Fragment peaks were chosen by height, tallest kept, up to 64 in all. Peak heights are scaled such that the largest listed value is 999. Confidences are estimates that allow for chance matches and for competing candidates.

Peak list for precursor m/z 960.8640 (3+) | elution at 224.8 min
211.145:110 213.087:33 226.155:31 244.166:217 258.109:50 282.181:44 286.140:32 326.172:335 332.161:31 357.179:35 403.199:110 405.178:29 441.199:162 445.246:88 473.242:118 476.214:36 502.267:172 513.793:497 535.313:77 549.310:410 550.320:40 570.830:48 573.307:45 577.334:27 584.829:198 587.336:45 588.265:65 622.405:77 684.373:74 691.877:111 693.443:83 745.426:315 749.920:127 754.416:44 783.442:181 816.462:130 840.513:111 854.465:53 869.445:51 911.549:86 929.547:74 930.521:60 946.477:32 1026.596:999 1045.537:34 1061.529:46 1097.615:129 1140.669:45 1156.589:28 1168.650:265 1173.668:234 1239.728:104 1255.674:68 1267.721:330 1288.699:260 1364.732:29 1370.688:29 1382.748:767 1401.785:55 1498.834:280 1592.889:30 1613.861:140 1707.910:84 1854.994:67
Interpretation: PLARIAAFADAAVDPIDFPLAPAYAVPK
Confidence: 0.99
Formula: C137H210N32O36 | Calculated monoisotopic mass: 2879.5586 Da | Precursor mass error: +4.0 ppm | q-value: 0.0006 | Protein: Acetyl-CoA acetyltransferase, mitochondrial (Acat1, Q8QZT1) | Position in protein: 305-332 | Protein's organism: Mus musculus | Neutral mass: 2879.570 Da | Residues the ladder does not order: P1-L2, R4-A6, P22-A23, Y24-V26, P27-K28
Peaks accounted for:
- b2, 211.145
- DP internal, 213.087
- y2-H2O, 226.155
- y2, 244.166
- ADA internal, 258.109
- b3, 282.181
- AVD internal, 286.140
- DPI internal, 326.172
- PAY internal, 332.161
- DAAV internal, 357.179
- APAY internal, 403.199
- AFAD internal, 405.178
- DPID internal, 441.199
- PIDF internal, 473.242
- PAYAV internal, 502.267
- b10^2, 513.793
- b11^2, 549.310
- y5, 577.334
- b12^2, 584.829
- y11^2, 587.336
- b6, 622.405
- b14^2, 691.877
- b7, 693.443
- y7, 745.426
- y14^2, 749.920
- y8, 816.462
- b8, 840.513
- b17^2, 854.465
- b9, 911.549
- y9, 929.547
- y10, 1026.596
- b11, 1097.615
- b12, 1168.650
- y11, 1173.668
- a13, 1239.728
- b13, 1267.721
- y12, 1288.699
- b14-H2O, 1364.732
- b14, 1382.748
- y13, 1401.785
- y14, 1498.834
- b16, 1592.889
- y15, 1613.861
- b17, 1707.910
- b18, 1854.994

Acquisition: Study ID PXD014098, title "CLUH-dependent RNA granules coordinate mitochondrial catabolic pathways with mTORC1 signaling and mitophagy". Derived from Mus musculus. Proteolysis was carried out with trypsin. Measured on Q Exactive (HCD).